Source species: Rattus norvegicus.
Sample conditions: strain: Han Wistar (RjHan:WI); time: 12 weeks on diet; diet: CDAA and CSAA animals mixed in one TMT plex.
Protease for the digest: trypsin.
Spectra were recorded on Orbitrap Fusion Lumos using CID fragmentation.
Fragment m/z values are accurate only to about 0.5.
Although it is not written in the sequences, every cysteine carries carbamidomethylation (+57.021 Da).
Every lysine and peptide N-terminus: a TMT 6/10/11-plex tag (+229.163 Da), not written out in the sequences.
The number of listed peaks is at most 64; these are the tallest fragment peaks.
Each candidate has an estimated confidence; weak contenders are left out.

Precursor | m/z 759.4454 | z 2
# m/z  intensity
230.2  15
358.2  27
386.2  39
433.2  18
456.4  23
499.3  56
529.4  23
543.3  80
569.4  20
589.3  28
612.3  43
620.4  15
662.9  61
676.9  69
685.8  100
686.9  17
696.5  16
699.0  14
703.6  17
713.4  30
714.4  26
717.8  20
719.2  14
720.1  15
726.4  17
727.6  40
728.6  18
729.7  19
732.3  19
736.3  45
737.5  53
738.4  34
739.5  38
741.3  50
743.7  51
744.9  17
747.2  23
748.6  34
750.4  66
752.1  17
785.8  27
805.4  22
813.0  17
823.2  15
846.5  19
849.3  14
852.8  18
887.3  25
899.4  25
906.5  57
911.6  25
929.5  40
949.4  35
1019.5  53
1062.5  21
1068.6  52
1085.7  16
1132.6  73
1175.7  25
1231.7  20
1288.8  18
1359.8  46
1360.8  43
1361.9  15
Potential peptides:
* GVILTSERPGIF | confident, 99%
Modified residues: only the fixed ones; Formula: C67[13C]4H117N16[15N]O19; Share of listed intensity explained: 39%; Protein: Enoyl-CoA delta isomerase 1, mitochondrial (Eci1, P23965); Position in protein: 80-91; Measured neutral mass: 1516.876 Da
Interpreted peaks:
358.2  a2
386.2  b2
433.2  y4
499.3  b3
543.3  b8^2+
589.3  y5
612.3  b4
620.4  b10^2+
676.9  b11^2+
713.4  b5
750.4  prec-18^2+
805.4  y7
906.5  y8
929.5  b7
1019.5  y9
1068.6  b8-17
1085.7  b8
1132.6  y10
1231.7  y11